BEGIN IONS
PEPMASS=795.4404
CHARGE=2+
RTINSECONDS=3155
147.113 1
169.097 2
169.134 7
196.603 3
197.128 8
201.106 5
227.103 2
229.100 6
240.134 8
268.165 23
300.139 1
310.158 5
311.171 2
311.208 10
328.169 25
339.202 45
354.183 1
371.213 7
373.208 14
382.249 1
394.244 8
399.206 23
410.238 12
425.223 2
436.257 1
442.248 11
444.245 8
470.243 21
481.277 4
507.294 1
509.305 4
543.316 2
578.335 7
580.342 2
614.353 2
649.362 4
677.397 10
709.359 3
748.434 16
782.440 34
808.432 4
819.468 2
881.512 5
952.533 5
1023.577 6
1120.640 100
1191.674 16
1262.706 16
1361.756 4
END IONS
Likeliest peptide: MPVAAPAAVPAAVAPEK [0.99]
Mods: none; Elemental formula: C72H120N18O20S; Calculated mass: 1588.8647 Da; Precursor mass error: +1.0 ppm; Intensity explained: 85%; Bond coverage: 13 of 16; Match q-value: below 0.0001; Residues the ladder does not order: M1-P2, P10-A11, P15-E16
Peak identities:
mz,ion
147.113,y1
169.097,internal AP
169.134,internal PV-28
197.128,internal PV
201.106,a2
227.103,internal PE
229.100,b2
240.134,internal AAP
268.165,internal PVA
310.158,b3-18
311.171,internal AAPA
328.169,b3
339.202,internal PVAA
371.213,a4
373.208,y3
399.206,b4
410.238,internal PAAVA
436.257,internal PVAAP
442.248,a5
444.245,y4
470.243,b5
507.294,internal PVAAPA
543.316,y5
614.353,y6
709.359,b8
782.440,y8
808.432,b9
881.512,y9
952.533,y10
1023.577,y11
1120.640,y12
1191.674,y13
1262.706,y14
1361.756,y15

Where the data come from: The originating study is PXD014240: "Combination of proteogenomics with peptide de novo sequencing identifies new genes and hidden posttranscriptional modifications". Biological source: Sordaria macrospora. The sample: strain: R19027 (wild type); genotype: wild type; genome: PRJNA391581; material: mycelium; time: 7 days; medium: BMM liquid medium; method: trypsin digestion, pH 8. Proteins were digested with trypsin.